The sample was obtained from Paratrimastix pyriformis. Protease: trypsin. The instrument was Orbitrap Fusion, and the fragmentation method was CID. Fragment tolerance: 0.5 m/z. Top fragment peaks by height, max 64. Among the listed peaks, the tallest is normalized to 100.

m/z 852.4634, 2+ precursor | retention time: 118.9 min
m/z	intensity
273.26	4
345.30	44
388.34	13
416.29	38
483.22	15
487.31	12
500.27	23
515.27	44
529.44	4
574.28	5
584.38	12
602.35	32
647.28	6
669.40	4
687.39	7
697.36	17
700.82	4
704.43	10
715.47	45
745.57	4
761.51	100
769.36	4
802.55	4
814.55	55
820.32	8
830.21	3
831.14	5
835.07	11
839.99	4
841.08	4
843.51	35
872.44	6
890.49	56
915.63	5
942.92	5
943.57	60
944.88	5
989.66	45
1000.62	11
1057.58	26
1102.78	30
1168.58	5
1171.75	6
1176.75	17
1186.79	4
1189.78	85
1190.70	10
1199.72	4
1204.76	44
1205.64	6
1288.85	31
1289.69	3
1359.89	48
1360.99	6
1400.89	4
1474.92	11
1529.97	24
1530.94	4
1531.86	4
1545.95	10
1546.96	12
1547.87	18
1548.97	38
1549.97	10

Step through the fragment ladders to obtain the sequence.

The uncharged mass of the precursor at m/z 852.4634 (2+) is 1702.912 Da.

y ladder from the C-terminus, baseline water + proton = 19.018:
y? 500.27: +481.25 = an unresolved gap
y? 647.28: +147.01 = F
y? 704.43: +57.15 = G
y? 761.51: +57.08 = G
y? 890.49: +128.98 = E
y? 989.66: +99.17 = V
y? 1102.78: +113.12 = L/I
y? 1189.78: +87.00 = S
y? 1288.85: +99.07 = V
y? 1359.89: +71.04 = A
Delta (MH+ - last y): 344.03 = D with the terminal +229.16

b ions in order from the N-terminus, measured from a proton (1.007):
b1 345.30: +344.29 = D with the terminal +229.16
b2 416.29: +70.99 = A
b3 515.27: +98.98 = V
b4 602.35: +87.08 = S
b5 715.47: +113.12 = L/I
b6 814.55: +99.08 = V
b7 943.57: +129.02 = E
b8 1000.62: +57.05 = G
b9 1057.58: +56.96 = G
b10 1204.76: +147.18 = F
b12 1400.89: +196.13 = a gap that could be P + V
b13 1529.97: +129.08 = E
Going from the last b ion to the whole peptide (MH+ minus water): 155.94 = R

Reading, N- to C-terminus: [TMT6plex]-DAVSLVEGGF[196.13 Da]ER (unresolved stretches are given as masses). Any L could be I.

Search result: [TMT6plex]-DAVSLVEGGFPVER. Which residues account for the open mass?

Gap 196.13 -> PV (196.121)
The whole peptide comes to 1702.909 Da, against 1702.912 measured.

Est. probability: 99%
Ion assignments: 761.51 (y7); 1189.78 (y11); 943.57 (b7); 890.49 (y8); 814.55 (b6); 1359.89 (y13); 989.66 (y9); 715.47 (b5); 515.27 (b3); 1204.76 (b10); 345.30 (b1); 416.29 (b2); 843.51 (precursor-H2O^2+); 602.35 (b4); 1288.85 (y12); 1102.78 (y10); 1057.58 (b9); 1529.97 (b13); 500.27 (y4); 1176.75 (a10); 697.36 (b5-H2O); 483.22 (y4-NH3); 388.34 (a2); 487.31 (a3); 584.38 (b4-H2O); 1000.62 (b8); 1190.70 (y11 M+1); 704.43 (y6); 1171.75 (y11-H2O); 647.28 (y5); 1360.99 (y13 M+1); 1205.64 (b10 M+1); 872.44 (y8-H2O); 574.28 (a4); 915.63 (a7); 1400.89 (b12); 1530.94 (b13 M+1); 1186.79 (b10-H2O); 1289.69 (y12 M+1)